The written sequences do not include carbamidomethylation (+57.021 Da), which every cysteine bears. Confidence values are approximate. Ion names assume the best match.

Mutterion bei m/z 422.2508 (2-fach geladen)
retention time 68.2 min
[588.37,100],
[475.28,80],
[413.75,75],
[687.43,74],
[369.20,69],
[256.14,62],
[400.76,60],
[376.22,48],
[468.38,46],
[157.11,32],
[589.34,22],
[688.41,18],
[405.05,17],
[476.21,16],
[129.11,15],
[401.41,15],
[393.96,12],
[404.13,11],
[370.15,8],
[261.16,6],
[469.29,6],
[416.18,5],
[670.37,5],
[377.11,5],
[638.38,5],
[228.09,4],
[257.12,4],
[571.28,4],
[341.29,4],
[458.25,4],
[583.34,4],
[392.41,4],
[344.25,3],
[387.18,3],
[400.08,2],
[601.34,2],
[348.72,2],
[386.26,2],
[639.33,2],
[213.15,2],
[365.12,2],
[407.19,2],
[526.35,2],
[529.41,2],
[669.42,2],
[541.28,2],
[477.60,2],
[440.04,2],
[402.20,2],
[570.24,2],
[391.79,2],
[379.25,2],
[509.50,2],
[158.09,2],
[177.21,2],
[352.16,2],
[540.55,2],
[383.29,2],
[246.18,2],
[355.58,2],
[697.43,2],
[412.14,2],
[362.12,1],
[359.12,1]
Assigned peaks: y2+ +NK 261.16 | y3+ +D 376.22 | y4+ +V 475.28 | y5+ +L 588.37 | y6+ +V 687.43 | y6++ 344.25 | b1+ +[Carbamyl]-I 157.11 | b2+ +V 256.14 | b3+ +L 369.20 | b4+ +V 468.38 | b5+ +D 583.34 | y4-NH3+ 458.25 | y5-NH3+ 571.28 | y6-NH3+ 670.37 | a3+ 341.29 | a1+ or y1-H2O+ 129.11 | b3+ M+1 370.15 | y3+ M+1 377.11 | b4+ M+1 469.29 | y4+ M+1 476.21 | y5+ M+1 589.34 | y6+ M+1 688.41
Proposed sequence: [Carbamyl]-IVLVDNK
Match confidence: good
Competing matches: none close
PTMs: carbamylation on the N-terminus; Elemental formula: C37H66N10O12; Theoretical neutral mass: 842.4862 Da; Bonds covered: 5 of 6; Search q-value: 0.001; Taxon: Homo sapiens

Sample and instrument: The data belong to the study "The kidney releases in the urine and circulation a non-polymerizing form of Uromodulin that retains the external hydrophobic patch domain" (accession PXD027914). The sample is from Homo sapiens. Sample conditions: method: Orbitrap Fusion Lumos, trypsin digest, CID. Proteins were subjected to digestion with trypsin. Note that fragmentation was by CID. The fragment scans are low resolution (about ±0.5 m/z).